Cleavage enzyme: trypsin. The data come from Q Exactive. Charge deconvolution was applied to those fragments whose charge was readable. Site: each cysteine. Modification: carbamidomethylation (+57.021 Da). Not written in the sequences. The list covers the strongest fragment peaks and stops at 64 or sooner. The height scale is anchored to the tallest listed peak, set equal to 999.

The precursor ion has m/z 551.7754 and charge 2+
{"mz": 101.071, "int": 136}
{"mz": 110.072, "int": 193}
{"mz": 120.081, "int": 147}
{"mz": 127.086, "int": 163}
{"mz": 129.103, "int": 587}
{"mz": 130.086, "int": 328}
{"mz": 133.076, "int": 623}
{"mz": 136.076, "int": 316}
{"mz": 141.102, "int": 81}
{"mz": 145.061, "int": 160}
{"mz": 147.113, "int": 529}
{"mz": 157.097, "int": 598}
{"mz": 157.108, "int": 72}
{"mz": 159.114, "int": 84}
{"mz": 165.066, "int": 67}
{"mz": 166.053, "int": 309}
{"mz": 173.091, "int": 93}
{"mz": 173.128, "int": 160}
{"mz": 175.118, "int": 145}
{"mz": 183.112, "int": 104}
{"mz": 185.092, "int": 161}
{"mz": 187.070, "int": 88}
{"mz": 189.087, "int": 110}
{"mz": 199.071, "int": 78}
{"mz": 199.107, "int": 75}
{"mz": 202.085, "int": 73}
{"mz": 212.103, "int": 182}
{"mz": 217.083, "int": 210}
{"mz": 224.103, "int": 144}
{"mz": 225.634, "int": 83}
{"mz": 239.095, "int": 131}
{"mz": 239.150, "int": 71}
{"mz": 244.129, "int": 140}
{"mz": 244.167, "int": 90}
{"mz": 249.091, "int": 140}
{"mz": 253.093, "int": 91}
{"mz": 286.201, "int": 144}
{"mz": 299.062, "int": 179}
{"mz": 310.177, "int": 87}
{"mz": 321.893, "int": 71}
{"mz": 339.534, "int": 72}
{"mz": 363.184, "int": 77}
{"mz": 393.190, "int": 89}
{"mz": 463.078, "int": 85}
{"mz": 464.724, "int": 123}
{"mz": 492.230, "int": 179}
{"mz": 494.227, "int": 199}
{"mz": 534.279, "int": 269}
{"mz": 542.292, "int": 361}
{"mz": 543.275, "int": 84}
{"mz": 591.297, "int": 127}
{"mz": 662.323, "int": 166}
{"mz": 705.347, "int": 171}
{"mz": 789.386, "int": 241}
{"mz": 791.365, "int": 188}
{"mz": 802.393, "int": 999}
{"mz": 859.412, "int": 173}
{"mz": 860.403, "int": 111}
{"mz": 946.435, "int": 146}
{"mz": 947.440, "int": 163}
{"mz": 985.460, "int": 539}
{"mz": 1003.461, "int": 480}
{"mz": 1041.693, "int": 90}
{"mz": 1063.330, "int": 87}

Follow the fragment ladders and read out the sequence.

The precursor has m/z 551.7754 and charge 2+, which gives a neutral mass of 1101.536 Da.

y series (read from the C-terminus; start 19.018, water plus a proton):
y1 147.113: +128.095 = K
y3 363.184: +216.071 = a gap that fits D + T, or E + S (order open)
y4 492.230: +129.046 = E
y5 591.297: +99.067 = V
y6 705.347: +114.050 = N
y7 802.393: +97.046 = P
y8 859.412: +57.019 = G
y9 946.435: +87.023 = S
y10 1003.461: +57.026 = G
Subtracting the last y ion from MH+: 99.08 = V

b fragments, read from the N-terminus, starting with one proton (1.007):
b 157.097: +156.090 = a gap that fits R, or G + V (order open)
b 244.129: +87.032 = S

These singly charged ions give only part of the sequence: VGSGPNVE<gap 216.071>K.

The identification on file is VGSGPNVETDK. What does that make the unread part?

Gap 216.071 -> TD (216.075)
The peptide's calculated mass is 1101.530 Da.

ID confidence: fairly high
Peak labels: 802.39 (y7) | 157.10 (b2) | 129.10 (a2) | 985.46 (y10-H2O) | 147.11 (y1) | 1003.46 (y10) | 130.09 (y1-NH3) | 217.08 (int TD) | 494.23 (b6-H2O) | 212.10 (int PN) | 492.23 (y4) | 859.41 (y8) | 705.35 (y6) | 947.44 (y9 isotope) | 145.06 (int GS) | 946.44 (y9) | 244.13 (b3) | 591.30 (y5) | 464.72 (y9-H2O^2) | 189.09 (int TD-CO) | 393.19 (y7-NH3^2) | 199.07 (int TD-H2O) | 363.18 (y3)